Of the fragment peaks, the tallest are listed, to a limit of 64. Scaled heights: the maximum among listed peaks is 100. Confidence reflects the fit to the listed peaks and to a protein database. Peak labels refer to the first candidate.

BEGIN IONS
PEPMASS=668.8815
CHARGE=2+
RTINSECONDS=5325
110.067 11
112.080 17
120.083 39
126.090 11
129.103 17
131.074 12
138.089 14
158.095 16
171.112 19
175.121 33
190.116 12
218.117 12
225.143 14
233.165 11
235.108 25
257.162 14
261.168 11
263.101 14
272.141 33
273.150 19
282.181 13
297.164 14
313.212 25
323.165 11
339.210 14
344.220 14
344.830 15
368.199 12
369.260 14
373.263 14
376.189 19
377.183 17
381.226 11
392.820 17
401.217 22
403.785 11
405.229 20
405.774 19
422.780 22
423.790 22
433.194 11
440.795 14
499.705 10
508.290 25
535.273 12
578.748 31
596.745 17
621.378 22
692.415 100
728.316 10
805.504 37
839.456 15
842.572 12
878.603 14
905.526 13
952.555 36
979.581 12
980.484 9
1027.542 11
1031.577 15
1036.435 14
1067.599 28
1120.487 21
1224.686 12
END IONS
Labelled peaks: 175.121: y1 +R, 508.290: y4 +SFV, 621.378: y5 +L, 692.415: y6 +A, 805.504: y7 +I, 952.555: y8 +F, 1067.599: y9 +D, 171.112: b2 +LG, 158.095: y1-17, 257.162: y2-17, 376.189: internal DFI, 120.083: imm(F)
Best match: LGVDFIALSFVR (99%)
Modified residues: none
Molecular formula: C64H101N15O16
Calculated monoisotopic mass: 1335.7551 Da
Error: -5.0 ppm
Intensity explained: 33%
Cleavages seen: 8 of 11
Species: Corynebacterium glutamicum
Measured neutral mass: 1335.748 Da
Order taken from the database: L1-G2, S9-V11

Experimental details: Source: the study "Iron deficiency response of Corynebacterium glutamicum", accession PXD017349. Organism(s): Corynebacterium glutamicum ATCC 13032. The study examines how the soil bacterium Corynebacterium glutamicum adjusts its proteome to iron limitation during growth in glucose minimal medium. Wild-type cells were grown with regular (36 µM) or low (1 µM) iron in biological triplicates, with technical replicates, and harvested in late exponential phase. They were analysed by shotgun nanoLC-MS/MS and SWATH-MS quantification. The sample: strain: ATCC 13032; genotype: wild type; material: cells; medium: glucose minimal medium; time: late exponential phase; treatment: regular iron; dose: 36 µM iron. Proteins were cut into peptides with trypsin. The data come from TripleTOF 6600.